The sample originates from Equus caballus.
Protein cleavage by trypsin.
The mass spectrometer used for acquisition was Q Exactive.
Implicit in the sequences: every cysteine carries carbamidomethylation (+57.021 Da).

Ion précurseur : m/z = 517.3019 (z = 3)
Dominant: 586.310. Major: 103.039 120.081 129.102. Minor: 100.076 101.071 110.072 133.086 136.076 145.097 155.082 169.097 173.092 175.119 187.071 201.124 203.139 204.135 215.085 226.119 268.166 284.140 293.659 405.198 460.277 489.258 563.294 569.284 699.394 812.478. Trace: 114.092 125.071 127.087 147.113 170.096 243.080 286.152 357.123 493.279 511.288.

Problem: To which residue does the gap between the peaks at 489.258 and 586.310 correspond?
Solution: The gap equals 97.052 and corresponds to proline (P), which has a residue mass of 97.053.

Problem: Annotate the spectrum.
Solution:
- y1, 175.119
- y3, 489.258
- y4, 586.310
- y4++, 293.659
- y5, 699.394
- y6, 812.478
- b2, 173.092
- b6, 511.288
- y2-NH3, 286.152
- y4-NH3, 569.284
- b2-H2O, 155.082
- b3-H2O, 268.166
- b6-H2O, 493.279
- a2, 145.097
- int GPA, 226.119
- imm Q, 101.071

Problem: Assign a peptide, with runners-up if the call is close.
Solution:
1. ATLGPAVQLLPWQR - 0.99

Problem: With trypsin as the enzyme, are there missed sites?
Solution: The peptide contains none.

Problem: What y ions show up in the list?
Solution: y1, y3, y4, y5 and y6.

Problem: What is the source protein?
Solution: Complement factor D (A0A3Q2LBP6), residues 284 to 297.